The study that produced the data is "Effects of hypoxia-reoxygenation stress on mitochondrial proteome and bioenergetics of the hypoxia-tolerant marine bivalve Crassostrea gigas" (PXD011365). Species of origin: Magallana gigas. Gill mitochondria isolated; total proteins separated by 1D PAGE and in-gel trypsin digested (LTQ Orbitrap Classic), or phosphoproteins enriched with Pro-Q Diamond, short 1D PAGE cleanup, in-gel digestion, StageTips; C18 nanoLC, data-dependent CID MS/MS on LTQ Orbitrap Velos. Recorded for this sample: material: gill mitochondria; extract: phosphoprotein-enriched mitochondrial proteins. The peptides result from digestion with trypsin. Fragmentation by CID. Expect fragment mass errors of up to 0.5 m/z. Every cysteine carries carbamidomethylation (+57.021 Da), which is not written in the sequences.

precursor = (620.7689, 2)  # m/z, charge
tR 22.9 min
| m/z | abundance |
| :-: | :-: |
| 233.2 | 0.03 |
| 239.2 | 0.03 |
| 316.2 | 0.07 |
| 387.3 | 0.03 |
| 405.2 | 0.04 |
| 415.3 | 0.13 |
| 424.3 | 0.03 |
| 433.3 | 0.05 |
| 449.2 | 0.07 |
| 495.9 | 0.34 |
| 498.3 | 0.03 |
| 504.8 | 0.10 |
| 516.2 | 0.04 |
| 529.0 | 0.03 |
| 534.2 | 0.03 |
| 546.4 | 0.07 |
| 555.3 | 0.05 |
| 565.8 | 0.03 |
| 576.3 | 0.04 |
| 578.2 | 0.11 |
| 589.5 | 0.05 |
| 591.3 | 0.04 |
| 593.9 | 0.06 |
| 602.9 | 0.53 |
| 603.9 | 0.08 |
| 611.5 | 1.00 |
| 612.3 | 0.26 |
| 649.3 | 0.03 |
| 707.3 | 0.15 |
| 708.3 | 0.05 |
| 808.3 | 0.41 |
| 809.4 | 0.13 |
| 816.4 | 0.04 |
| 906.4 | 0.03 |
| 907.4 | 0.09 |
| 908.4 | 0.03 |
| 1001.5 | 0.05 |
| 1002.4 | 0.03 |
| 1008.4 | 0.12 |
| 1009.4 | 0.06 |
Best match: MTTVTEENCR
Confidence in the match: very high
Modified residues: only the fixed ones; Formula: C47H81N15O20S2; Theoretical neutral mass: 1239.5224 Da; Error: +0.7 ppm; Intensity explained: 67%; Observed mass: 1239.523 Da
Fragment matches: 611.5: precursor-H2O++ | 808.3: y6+ | 495.9: y8-H2O++ | 707.3: y5+ | 809.4: y6+ M+1 | 415.3: b4-H2O+ | 1008.4: y8+ | 578.2: y4+ | 504.8: y8++ | 907.4: y7+ | 449.2: y3+ | 316.2: b3-H2O+ | 1009.4: y8+ M+1 | 708.3: y5+ M+1 | 555.3: y9++ | 433.3: b4+ | 516.2: b5-H2O+ | 534.2: b5+ | 233.2: b2+ | 908.4: y7+ M+1 | 906.4: b8+